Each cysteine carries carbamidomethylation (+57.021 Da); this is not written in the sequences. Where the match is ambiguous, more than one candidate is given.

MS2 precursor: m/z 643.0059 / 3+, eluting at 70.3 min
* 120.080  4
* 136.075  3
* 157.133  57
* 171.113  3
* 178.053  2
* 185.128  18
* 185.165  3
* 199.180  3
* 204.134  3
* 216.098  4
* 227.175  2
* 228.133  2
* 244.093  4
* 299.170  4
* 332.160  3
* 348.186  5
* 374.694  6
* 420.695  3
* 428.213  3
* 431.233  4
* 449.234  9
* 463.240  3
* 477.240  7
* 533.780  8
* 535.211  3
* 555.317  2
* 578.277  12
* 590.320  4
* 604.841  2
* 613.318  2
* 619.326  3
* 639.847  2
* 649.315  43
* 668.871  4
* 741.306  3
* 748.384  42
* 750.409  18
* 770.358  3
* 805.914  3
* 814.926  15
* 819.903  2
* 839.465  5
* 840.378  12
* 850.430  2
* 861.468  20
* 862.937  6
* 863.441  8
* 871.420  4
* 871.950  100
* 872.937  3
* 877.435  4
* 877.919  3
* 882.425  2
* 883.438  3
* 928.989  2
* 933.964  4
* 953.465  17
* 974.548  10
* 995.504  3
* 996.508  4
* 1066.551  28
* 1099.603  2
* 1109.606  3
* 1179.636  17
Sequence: no peptide assigned
Neutral mass: 1925.996 Da

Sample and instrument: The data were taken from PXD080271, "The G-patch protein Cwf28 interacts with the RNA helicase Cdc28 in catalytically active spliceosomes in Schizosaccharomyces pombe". The material is from Schizosaccharomyces pombe. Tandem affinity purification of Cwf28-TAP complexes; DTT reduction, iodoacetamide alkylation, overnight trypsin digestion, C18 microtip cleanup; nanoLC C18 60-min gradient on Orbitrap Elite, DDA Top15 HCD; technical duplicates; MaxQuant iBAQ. Conditions of this sample: strain: h- cwf28-TAP::KanMX4; genotype: Cwf28 C-terminally TAP-tagged; material: tandem affinity purification eluate from cells; treatment: bait: Cwf28-TAP; medium: YE + 5S, 32 °C; extract: tandem affinity purification, tryptic digest. The peptides come from proteins digested with trypsin. The instrument was LTQ Orbitrap Elite, and the fragmentation method was HCD.